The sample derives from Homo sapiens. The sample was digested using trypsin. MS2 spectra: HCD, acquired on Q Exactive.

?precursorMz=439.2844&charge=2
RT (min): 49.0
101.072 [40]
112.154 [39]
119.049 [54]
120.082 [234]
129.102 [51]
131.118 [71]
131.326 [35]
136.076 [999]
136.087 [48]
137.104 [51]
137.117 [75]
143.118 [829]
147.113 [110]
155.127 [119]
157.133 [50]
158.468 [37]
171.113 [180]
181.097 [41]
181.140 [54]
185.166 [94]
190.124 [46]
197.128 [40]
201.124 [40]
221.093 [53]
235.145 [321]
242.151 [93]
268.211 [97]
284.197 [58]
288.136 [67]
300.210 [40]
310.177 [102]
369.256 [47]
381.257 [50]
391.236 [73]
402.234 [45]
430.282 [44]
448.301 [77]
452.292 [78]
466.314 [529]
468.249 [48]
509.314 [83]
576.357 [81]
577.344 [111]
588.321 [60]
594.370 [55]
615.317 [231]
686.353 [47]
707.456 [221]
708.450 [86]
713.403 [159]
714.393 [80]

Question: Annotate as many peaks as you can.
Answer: 155.127 y1, 268.211 y2, 369.256 y3, 466.314 y4, 594.370 y5, 707.456 y6, 171.113 b2, 284.197 b3, 509.314 b5, 137.117 y1-H2O, 448.301 y4-H2O, 576.357 y5-H2O, 577.344 y5-NH3, 143.118 a2, 430.282 precursor-H2O^2, 101.072 immonium Q

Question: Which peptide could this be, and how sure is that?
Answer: GILQPTLK(+8)
Probability correct: 99%

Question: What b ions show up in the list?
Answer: b2, b3 and b5.

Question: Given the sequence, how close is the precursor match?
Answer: Theoretical m/z = 439.2835, thus error = +2.1 ppm.

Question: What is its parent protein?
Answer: Phosphatidate cytidylyltransferase 1 (CDS1, Q92903), residues 453 to 460.